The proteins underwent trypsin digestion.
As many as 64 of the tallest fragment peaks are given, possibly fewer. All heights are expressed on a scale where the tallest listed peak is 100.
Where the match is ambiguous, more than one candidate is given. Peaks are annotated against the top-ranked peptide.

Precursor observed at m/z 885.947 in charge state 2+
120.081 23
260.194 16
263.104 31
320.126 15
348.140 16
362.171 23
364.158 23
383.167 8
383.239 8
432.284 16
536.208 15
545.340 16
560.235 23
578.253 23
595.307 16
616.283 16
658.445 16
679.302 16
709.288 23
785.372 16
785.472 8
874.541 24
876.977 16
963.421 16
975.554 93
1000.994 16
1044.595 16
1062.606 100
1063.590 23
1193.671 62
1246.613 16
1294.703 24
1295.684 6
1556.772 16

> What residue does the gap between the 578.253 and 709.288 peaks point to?
Delta = 131.035; match: methionine (M) (residue mass 131.040).

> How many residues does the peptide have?
It contains 16 residues.

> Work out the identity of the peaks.
y2 +LK = 260.19, y4 +TA = 432.28, y6 +LL = 658.45, y8 +TD = 874.54, y9 +T = 975.55, y10 +S = 1062.61, y11 +M = 1193.67, y12 +T = 1294.70, y14 +FD = 1556.77, b3 +VDF = 362.17, b5 +DT = 578.25, b6 +M = 709.29, y10-H2O = 1044.60, b5-H2O = 560.24, int(DF) = 263.10, int(TMS) = 320.13, Imm-F = 120.08

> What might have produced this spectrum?
VDFDTMSTTDLLTALK (prob. 99%)

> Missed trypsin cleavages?
It has none.

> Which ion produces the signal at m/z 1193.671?
The ion at m/z 1193.671 is y11, corresponding to the last 11 residues (MSTTDLLTALK), charge 1+.

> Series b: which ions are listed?
b3, b5 and b6.

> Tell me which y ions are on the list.
y2, y4, y6, y8, y9, y10, y11, y12 and y14.